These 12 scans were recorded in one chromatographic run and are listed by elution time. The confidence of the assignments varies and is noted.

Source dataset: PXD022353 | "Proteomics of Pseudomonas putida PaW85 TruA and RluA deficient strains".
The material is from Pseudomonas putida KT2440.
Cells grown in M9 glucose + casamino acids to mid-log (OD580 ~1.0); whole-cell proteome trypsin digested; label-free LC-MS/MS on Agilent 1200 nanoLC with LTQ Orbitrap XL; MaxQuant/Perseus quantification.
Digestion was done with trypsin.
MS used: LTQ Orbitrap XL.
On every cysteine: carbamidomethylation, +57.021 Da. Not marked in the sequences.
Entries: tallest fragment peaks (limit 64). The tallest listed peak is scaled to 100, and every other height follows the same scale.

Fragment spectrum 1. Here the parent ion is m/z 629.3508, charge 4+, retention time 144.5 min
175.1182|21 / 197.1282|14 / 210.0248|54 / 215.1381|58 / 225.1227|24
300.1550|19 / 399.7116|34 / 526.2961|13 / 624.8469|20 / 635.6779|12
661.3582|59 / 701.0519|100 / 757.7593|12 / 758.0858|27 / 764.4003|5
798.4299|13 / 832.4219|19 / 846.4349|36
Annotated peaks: [(175.1182, "y1 +R"), (661.3582, "y7"), (798.4299, "y8 +H"), (399.7116, "y8^2+"), (832.4219, "y16^2+"), (635.6779, "y18^3+ +KL"), (701.0519, "y20^3+ +PV"), (757.7593, "y22^3+ +GL"), (300.1550, "b3 +ELG"), (225.1227, "b2-H2O"), (215.1381, "a2"), (624.8469, "prec-NH3^4+"), (197.1282, "internal-PV")]
Best candidate: ELGLPVKLHAEQLSSLHGSSLAAR selected as M+1 [fairly confident]
PTMs: none
Monoisotopic mass: 2512.3762 Da
Matched intensity: 75%
Order not fixed by the main ion series: E1-L2, P5-V6, K7-L8, H9-L16, G18-A23

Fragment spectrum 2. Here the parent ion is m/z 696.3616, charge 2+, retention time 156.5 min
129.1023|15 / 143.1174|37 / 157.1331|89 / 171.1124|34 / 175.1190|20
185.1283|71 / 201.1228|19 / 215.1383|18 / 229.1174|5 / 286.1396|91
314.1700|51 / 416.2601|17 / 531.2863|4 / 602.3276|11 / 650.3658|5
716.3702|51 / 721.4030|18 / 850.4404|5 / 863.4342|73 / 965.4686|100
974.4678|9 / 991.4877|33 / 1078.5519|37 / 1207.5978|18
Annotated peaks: [(175.1190, "y1 +R"), (416.2601, "y3 +IQ"), (531.2863, "y4 +D"), (602.3276, "y5 +A"), (716.3702, "y6 +N"), (863.4342, "y7 +F"), (991.4877, "y8 +Q"), (171.1124, "b2 +GL"), (286.1396, "b3 +D"), (974.4678, "b9"), (143.1174, "a2"), (201.1228, "internal-LD-CO"), (229.1174, "internal-LD")]
Best candidate: GLDLQFNADIQR selected as M+2 [confident]
PTMs: none
Monoisotopic mass: 1388.7048 Da
Matched intensity: 49%
Order not fixed by the main ion series: G1-L2, I10-Q11

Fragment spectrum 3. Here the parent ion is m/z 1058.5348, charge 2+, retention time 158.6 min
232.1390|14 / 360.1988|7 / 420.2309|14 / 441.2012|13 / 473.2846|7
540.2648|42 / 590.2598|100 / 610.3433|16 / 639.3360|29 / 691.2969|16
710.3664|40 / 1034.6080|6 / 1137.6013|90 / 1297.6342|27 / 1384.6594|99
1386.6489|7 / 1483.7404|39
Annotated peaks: [(232.1390, "y2 +GR"), (360.1988, "y3 +Q"), (473.2846, "y4 +L"), (610.3433, "y5 +H"), (1137.6013, "y10"), (1297.6342, "y11 +C"), (1384.6594, "y12 +S"), (1483.7404, "y13 +V")]
Best candidate: LSGINFVSCPTESIHLQGR selected as M+1 [fairly confident]
PTMs: only the fixed ones
Monoisotopic mass: 2114.0579 Da
Matched intensity: 53%
Order not fixed by the main ion series: L1-F6, P10-I14, G18-R19

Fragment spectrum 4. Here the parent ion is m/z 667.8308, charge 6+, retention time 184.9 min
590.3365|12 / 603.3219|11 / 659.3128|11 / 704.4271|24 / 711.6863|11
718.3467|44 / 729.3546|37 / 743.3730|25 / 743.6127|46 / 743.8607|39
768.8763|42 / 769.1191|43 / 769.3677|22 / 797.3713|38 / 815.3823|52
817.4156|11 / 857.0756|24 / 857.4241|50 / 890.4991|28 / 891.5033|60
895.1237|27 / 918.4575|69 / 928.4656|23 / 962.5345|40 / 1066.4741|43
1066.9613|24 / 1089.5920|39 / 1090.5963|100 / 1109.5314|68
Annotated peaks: [(603.3219, "y5"), (718.3467, "y6 +D"), (817.4156, "y7 +V"), (918.4575, "y8 +T"), (815.3823, "b7"), (928.4656, "b8 +L"), (659.3128, "b12^2+"), (797.3713, "b7-H2O")]
Best candidate: GWFHSSLLTGCAIDNHAPYRELLTHGFTVDENGRK selected as M+3 [tentative]

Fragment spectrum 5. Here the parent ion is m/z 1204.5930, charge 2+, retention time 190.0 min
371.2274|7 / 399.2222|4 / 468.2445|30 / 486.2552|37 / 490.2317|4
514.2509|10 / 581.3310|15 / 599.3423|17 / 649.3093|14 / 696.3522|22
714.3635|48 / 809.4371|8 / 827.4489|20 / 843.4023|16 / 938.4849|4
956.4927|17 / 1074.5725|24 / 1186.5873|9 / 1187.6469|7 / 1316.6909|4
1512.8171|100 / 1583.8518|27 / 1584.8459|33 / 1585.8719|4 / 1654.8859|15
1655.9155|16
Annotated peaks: [(649.3093, "y6"), (1074.5725, "y11"), (1187.6469, "y12 +I"), (1316.6909, "y13 +E"), (1512.8171, "y15 +PV"), (1583.8518, "y16 +A"), (1654.8859, "y17 +A"), (399.2222, "internal-VEIG"), (490.2317, "internal-PSYAA"), (1584.8459, "y16 iso1")]
Best candidate: MSDAPSYAAPVEIGGVIVGGTVCR selected as M+2 [fairly confident]
PTMs: only the fixed ones
Monoisotopic mass: 2405.1719 Da
Matched intensity: 45%
Order not fixed by the main ion series: M1-Y7, P10-V11, G14-V18, G19-R24

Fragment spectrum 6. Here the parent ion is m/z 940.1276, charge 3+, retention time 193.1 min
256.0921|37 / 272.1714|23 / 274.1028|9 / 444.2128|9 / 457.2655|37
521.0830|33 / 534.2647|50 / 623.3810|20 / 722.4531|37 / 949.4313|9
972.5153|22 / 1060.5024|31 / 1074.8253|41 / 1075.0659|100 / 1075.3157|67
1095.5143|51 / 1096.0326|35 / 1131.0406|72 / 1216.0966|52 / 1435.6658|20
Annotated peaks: [(534.2647, "y5"), (1435.6658, "y13"), (1095.5143, "y20^2+"), (1131.0406, "y21^2+ +A"), (1216.0966, "y23^2+ +GI"), (274.1028, "b3 +DTG"), (444.2128, "b5 +IG"), (256.0921, "b3-H2O")]
Best candidate: DTGIGIAADQQQAIFGAFHQVDGTSNR selected as M+1 [fairly confident]
PTMs: none
Monoisotopic mass: 2816.3478 Da
Matched intensity: 40%
Order not fixed by the main ion series: D1-G3, A8-I14, F15-D22, G23-R27

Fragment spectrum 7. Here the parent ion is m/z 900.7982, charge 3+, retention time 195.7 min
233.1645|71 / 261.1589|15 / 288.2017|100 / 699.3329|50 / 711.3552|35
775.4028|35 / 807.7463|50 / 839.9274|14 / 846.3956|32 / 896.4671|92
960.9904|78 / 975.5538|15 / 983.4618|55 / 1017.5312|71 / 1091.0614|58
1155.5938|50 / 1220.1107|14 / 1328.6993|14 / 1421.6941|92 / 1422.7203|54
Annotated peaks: [(699.3329, "y5"), (846.3956, "y6 +F"), (983.4618, "y7 +H"), (1421.6941, "y11"), (711.3552, "y11^2+"), (775.4028, "y12^2+ +K"), (839.9274, "y13^2+ +E"), (896.4671, "y14^2+ +L"), (960.9904, "y15^2+ +E"), (1017.5312, "y16^2+ +L"), (1091.0614, "y17^2+ +F"), (1155.5938, "y18^2+ +E"), (261.1589, "b2 +LF"), (233.1645, "a2")]
Best candidate: LFQEFLELEKPDLIHFHCVQR selected as M+2 [fairly confident]; alternatively LFQ[+0.9840]EFLELEKPDLIHFHCVQR selected as M+1 [doubtful]
Deamidation and a 13C precursor both add about 1 Da.
PTMs: only the fixed ones
Monoisotopic mass: 2697.3737 Da
Matched intensity: 75%
Order not fixed by the main ion series: L1-F2, P11-I14, H17-R21

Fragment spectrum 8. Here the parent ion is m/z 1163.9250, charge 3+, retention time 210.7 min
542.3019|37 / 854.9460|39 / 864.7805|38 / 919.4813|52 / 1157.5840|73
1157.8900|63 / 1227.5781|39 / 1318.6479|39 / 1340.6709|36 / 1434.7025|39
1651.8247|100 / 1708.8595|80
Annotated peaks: [(542.3019, "y6"), (1227.5781, "y12"), (1340.6709, "y13 +I"), (1651.8247, "y16 +PTL"), (1708.8595, "y17 +G"), (854.9460, "y17^2+"), (1434.7025, "b13"), (1157.5840, "prec-H2O^3+")]
Best candidate: RAVEGTEYSVLNDAFKGPTLIAFSNEHPGAAAR selected as M+1 [doubtful]; alternatively RAVADTEYSVLNDVFTGPTLIAFSNEHPGAAAR [doubtful]
More than one peptide fits the precursor and some of the fragments.

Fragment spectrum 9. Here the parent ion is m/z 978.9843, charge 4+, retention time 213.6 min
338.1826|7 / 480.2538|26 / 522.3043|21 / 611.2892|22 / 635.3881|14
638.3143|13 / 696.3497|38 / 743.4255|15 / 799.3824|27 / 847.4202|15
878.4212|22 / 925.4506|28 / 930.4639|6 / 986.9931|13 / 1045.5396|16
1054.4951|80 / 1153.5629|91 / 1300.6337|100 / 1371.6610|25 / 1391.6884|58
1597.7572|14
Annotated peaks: [(338.1826, "y2 +YR"), (522.3043, "y4 +AL"), (635.3881, "y5 +I"), (1391.6884, "y12"), (696.3497, "y12^2+"), (847.4202, "b15^2+"), (1045.5396, "b19^2+"), (930.4639, "b17-H2O^2+"), (986.9931, "b18-H2O^2+"), (1300.6337, "b24-NH3^2+")]
Best candidate: VHELIANLSADRQDMPSIVVDESPMDDQGIIALYR selected as M+2 [tentative]

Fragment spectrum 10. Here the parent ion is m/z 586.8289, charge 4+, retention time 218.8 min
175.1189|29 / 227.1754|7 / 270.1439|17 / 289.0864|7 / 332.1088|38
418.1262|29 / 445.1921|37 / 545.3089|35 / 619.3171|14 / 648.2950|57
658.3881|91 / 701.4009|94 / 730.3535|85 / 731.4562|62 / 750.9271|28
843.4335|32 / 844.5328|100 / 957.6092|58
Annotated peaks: [(175.1189, "y1 +R"), (844.5328, "y7"), (957.6092, "y8 +I"), (701.4009, "y12^2+"), (750.9271, "y13^2+ +V"), (730.3535, "b7"), (843.4335, "b8 +L"), (227.1754, "internal-LI"), (332.1088, "internal-SDE"), (445.1921, "internal-SDEL")]
Best candidate: KVMDAGQLVSDELIISLVKER selected as M+1 [fairly confident]
PTMs: none
Monoisotopic mass: 2342.2879 Da
Matched intensity: 62%
Order not fixed by the main ion series: K1-Q7, S10-L13, I15-E20

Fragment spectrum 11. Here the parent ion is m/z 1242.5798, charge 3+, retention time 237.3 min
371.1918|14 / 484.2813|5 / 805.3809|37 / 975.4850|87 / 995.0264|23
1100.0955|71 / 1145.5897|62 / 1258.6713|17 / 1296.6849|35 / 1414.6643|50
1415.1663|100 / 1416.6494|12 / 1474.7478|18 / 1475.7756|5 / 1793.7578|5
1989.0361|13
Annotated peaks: [(805.3809, "y8"), (975.4850, "y10 +GL"), (1145.5897, "y12 +GI"), (1258.6713, "y13 +L"), (1474.7478, "y15 +SE"), (1793.7578, "b16"), (371.1918, "internal-QIQ[+0.9840]")]
Best candidate: VCDSMVCYIGGHESVVSQIQ[+0.9840]SELGIGLGQTTADGR selected as M+1 [doubtful]; alternatively VCDSMVCYIGGHESVVSQIQSELGIGLGQTTADGR selected as M+2 [doubtful]; alternatively VCDSMVCYIGGHESVVSQ[+0.9840]IQSELGIGLGQTTADGR selected as M+1 [doubtful]
Deamidation and a 13C precursor both add about 1 Da.

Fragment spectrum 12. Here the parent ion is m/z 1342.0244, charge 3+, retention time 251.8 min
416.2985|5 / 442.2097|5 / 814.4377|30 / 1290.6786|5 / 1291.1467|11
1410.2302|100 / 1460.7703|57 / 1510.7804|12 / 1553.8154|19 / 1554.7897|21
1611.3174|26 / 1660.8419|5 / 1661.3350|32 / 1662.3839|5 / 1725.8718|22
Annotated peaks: [(416.2985, "y3 +KLR"), (814.4377, "y7"), (1290.6786, "y24^2+"), (1410.2302, "y27^2+ +PAA"), (1460.7703, "y28^2+ +T"), (1553.8154, "y30^2+ +SV"), (1611.3174, "y31^2+ +D"), (1660.8419, "y32^2+ +V"), (442.2097, "b5-H2O"), (1661.3350, "y32^2+ iso1")]
Best candidate: LSMAGLEVDSVTPAAGQFSGIVVGEILATEQHPDADKLR selected as M+2 [tentative]